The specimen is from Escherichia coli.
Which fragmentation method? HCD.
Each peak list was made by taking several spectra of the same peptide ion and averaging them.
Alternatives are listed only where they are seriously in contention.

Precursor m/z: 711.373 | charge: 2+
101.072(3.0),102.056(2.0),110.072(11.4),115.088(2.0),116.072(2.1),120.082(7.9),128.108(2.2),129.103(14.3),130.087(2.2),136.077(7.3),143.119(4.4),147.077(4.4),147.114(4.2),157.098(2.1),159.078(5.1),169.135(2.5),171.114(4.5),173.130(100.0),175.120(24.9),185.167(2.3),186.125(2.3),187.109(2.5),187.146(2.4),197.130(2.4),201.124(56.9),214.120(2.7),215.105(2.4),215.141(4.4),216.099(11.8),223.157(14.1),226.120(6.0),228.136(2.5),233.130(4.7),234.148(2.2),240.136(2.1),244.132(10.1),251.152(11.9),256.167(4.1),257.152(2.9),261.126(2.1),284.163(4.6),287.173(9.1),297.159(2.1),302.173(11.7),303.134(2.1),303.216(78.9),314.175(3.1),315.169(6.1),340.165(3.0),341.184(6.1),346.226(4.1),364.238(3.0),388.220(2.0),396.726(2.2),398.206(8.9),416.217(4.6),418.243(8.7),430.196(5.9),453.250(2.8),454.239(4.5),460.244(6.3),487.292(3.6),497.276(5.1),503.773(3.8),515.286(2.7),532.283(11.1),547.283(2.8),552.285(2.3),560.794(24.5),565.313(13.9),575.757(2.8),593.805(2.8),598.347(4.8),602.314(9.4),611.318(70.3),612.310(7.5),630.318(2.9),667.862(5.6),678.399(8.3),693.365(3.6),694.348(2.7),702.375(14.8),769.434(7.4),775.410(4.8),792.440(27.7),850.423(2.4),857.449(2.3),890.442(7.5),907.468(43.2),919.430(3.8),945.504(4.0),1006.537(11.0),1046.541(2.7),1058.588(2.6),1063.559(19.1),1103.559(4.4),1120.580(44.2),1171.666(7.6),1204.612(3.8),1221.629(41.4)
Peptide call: SLTGGVDNLFDKR, 0.99
PTMs: none | Calculated monoisotopic mass: 1420.7310 Da | Matched intensity: 79% | Cleavages seen: 12 of 12
Assignments: 173.130 (a2); 303.216 (y2); 611.318 (y11++); 201.124 (b2); 1120.580 (y10); 907.468 (y7); 1221.629 (y11); 792.440 (y6); 175.120 (y1); 560.794 (y10++); 1063.559 (y9); 702.375 (parent-H2O++); 129.103 (GV-CO internal); 565.313 (y4); 216.099 (TGG internal); 302.173 (b3); 532.283 (y9++); 1006.537 (y8); 244.132 (DK internal); 602.314 (y11-H2O++); 398.206 (b5-H2O); 418.243 (y3); 678.399 (y5); 120.082 (Imm-F); 890.442 (y7-NH3); 341.184 (b4-H2O); 315.169 (TGGV internal); 667.862 (y12++); 159.078 (TG internal); 497.276 (b6-H2O); 775.410 (y6-NH3); 416.217 (b5); 284.163 (b3-H2O); 454.239 (y7++); 215.141 (LT internal); 1103.559 (y10-NH3); 503.773 (y8++); 1204.612 (y11-NH3); 487.292 (a6); 630.318 (b7); 1046.541 (y9-NH3); 515.286 (b6); 214.120 (GGV internal); 187.109 (VD-CO internal); 228.136 (NL internal); 215.105 (VD internal); 187.146 (LT-CO internal); 197.130 (LT-H2O internal); 857.449 (b9); 552.285 (y10-NH3++); 396.726 (y6++); 157.098 (GV internal); 388.220 (a5)